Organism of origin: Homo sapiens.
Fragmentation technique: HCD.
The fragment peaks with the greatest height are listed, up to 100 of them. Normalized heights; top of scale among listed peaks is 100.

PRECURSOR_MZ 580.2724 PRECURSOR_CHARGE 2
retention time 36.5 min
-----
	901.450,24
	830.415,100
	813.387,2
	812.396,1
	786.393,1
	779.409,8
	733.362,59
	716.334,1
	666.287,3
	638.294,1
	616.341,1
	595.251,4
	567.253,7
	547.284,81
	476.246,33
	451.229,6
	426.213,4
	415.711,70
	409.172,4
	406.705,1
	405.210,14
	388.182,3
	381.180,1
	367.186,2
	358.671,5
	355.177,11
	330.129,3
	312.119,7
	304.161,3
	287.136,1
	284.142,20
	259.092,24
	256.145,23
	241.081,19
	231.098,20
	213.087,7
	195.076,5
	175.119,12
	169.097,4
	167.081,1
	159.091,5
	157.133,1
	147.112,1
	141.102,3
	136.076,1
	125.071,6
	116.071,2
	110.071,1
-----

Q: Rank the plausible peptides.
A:
1. EEAPWAATER, probability 0.99

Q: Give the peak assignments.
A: internal-AP-CO 141.102; W immonium 159.091; internal-AP 169.097; y1 175.119; a2 231.098; b2-H2O 241.081; internal-PW-CO 256.145; b2 259.092; internal-PW 284.142; y2-NH3 287.136; y2 304.161; b3-H2O 312.119; b3 330.129; internal-APW 355.177; y6-NH3++ 358.671; y6++ 367.186; y3-NH3 388.182; y3 405.210; y7-H2O++ 406.705; b4-H2O 409.172; y7++ 415.711; internal-APWA 426.213; y8++ 451.229; y4 476.246; y5 547.284; b5-H2O 595.251; b6-H2O 666.287; y6-NH3 716.334; y6 733.362; y7-NH3 813.387; y7 830.415; y8 901.450